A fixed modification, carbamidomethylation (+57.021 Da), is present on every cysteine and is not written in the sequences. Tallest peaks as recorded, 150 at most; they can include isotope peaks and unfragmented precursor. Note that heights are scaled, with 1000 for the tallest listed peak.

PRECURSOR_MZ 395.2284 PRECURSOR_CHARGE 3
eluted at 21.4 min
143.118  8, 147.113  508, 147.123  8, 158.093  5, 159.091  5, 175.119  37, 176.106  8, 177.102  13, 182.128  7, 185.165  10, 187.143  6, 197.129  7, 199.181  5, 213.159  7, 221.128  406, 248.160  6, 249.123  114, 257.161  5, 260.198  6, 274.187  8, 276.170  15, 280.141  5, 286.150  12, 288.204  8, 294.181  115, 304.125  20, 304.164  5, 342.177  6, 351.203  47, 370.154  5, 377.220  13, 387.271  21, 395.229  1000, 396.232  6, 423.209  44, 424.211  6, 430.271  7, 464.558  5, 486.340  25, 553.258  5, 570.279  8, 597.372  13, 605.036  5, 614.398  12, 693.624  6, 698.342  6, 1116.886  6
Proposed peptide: REHFQVLVR
Estimated confidence: probable, 90%
Modified residues: none | Calculated monoisotopic mass: 1182.6622 Da | Intensity explained: 46% | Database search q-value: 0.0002 | From protein: FRAS1-related extracellular matrix protein 2 (FREM2, F1MFH3) | Species: Bos taurus
Fragment matches: 158.093 is y1-NH3; 175.119 is y1; 257.161 is y2-NH3; 274.187 is y2; 286.150 is b2; 387.271 is y3; 395.229 is prec^3; 423.209 is b3; 424.211 is b3 iso1; 486.340 is y4; 570.279 is b4; 597.372 is y5-NH3; 614.398 is y5; 698.342 is b5

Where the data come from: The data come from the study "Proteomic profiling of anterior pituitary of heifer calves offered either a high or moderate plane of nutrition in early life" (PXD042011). Taxonomy: Bos taurus. enzyme=trypsin. Instrument used: Q Exactive HF. Fragmentation used: HCD.